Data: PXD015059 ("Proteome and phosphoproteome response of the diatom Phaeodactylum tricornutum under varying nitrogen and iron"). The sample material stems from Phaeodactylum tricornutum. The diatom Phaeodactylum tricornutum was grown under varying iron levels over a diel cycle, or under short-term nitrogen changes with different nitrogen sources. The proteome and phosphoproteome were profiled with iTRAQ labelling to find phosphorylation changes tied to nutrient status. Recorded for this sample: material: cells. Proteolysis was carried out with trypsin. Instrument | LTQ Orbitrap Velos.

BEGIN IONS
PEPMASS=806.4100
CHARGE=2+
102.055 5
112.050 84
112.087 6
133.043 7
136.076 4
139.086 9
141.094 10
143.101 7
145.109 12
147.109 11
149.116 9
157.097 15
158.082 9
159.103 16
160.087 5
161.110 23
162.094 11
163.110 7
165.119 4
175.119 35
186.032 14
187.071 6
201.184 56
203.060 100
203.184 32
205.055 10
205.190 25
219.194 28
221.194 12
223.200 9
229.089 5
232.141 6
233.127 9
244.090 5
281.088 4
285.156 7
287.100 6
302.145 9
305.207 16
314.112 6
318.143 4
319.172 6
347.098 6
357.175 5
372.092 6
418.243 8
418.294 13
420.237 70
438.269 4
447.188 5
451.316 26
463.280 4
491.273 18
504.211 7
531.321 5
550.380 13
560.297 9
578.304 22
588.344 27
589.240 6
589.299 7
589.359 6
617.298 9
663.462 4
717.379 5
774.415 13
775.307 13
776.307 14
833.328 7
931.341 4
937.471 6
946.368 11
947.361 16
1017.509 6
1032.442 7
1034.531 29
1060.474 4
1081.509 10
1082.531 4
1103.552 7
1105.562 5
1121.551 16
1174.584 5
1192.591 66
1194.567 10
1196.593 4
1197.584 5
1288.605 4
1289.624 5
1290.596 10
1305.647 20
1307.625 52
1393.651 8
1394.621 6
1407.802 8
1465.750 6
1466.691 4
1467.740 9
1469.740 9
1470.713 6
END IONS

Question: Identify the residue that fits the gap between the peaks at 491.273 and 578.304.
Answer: It works out to 87.031, which fits serine (S) (residue mass 87.032).

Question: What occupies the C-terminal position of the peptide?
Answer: Arginine, symbol R.

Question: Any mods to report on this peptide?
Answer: Yes, report an iTRAQ 8-plex tag on the N-terminus.

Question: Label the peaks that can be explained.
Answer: 175.119 (y1), 232.141 (y2), 319.172 (y3), 418.243 (y4), 531.321 (y5), 588.344 (y6), 717.379 (y7), 774.415 (y8), 937.471 (y9), 1034.531 (y10), 1121.551 (y11), 1192.591 (y12), 420.237 (b1), 491.273 (b2), 578.304 (b3), 1081.509 (b8), 302.145 (y3-NH3), 1017.509 (y10-NH3), 1103.552 (y11-H2O), 1174.584 (y12-H2O), 560.297 (b3-H2O), 463.280 (a2), 244.090 (int(GEG)), 318.143 (int(PYG)), 357.175 (int(GEGI)), 447.188 (int(PYGE)), 504.211 (int(PYGEG)), 102.055 (imm. E), 112.087 (imm. R-NH3), 136.076 (imm. Y)

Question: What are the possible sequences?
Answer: (itraq8)-DASPYGEGIVSGR
Match confidence: 0.99

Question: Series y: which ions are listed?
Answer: y1, y2, y3, y4, y5, y6, y7, y8, y9, y10, y11 and y12.

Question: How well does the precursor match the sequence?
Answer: We calculate m/z 806.4176, so the error is -9.5 ppm.